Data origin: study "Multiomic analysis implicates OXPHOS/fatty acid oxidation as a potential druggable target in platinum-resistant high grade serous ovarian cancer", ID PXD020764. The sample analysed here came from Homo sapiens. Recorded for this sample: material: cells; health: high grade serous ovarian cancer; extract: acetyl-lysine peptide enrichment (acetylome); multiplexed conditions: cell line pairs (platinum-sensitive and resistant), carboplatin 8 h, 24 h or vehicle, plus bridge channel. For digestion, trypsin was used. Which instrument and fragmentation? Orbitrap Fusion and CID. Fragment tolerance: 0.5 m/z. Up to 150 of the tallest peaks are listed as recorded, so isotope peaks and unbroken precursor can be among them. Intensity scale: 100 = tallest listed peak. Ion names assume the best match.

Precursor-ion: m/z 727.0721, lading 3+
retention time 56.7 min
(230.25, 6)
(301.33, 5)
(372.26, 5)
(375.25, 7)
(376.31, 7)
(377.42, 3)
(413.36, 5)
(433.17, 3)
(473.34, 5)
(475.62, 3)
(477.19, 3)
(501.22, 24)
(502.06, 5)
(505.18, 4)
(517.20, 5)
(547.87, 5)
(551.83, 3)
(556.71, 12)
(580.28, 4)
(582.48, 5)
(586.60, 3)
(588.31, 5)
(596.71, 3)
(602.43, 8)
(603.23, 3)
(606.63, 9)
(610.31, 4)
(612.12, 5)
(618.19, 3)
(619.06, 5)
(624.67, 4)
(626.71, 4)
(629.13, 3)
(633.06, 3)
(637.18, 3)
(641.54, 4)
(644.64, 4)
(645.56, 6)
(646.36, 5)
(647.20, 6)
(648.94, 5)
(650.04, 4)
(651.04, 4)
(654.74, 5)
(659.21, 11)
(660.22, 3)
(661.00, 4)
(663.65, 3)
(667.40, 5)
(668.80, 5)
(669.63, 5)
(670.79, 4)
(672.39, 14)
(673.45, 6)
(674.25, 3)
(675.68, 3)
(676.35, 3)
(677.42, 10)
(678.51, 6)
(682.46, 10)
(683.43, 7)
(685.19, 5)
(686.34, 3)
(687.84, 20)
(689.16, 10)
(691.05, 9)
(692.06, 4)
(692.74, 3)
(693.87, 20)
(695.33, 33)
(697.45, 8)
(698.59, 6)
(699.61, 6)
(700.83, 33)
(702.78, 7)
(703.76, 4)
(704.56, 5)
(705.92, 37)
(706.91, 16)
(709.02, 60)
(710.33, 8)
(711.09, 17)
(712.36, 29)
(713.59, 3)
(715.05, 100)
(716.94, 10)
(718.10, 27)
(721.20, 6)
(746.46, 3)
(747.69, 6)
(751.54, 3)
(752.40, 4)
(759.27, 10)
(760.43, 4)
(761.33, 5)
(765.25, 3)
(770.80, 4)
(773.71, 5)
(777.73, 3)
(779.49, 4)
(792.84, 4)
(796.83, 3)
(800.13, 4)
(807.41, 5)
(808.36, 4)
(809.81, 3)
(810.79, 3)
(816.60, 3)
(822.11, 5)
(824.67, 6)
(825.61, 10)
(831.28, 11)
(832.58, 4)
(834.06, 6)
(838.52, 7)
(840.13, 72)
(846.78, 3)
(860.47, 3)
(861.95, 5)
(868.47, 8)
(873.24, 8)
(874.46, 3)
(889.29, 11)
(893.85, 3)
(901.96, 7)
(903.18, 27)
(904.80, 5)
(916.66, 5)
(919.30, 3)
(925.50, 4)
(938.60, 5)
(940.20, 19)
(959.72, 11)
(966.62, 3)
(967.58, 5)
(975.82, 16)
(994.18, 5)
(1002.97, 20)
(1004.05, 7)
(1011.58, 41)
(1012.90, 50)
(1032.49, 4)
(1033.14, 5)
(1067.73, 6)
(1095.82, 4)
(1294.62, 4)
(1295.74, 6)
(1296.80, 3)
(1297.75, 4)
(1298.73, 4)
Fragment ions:
b1: 301.33
b2: 372.26
y3: 375.25
b3: 501.22
b3 isotope: 502.06
y9++: 556.71
y6-NH3: 712.36
b11-H2O++: 716.94
b6: 825.61
y14++: 840.13
y7-NH3: 868.47
b14++: 903.18
b7: 938.60
y16++: 940.20
b15++: 959.72
b16++: 1002.97
b8: 1067.73
Candidate: (+229.16)-AAEPGK(+42.01)LEQVRPQELSR
Match probability: 0.99
Competing matches: none
Monoisotopic mass: 2178.1960 Da
Precursor mass error: -0.7 ppm
Protein: Genetic suppressor element 1 (GSE1, Q14687)
Location: 946-962
Organism: Homo sapiens
Neutral mass: 2178.194 Da
Stretches of unproven order: P4-K6, Q9-E14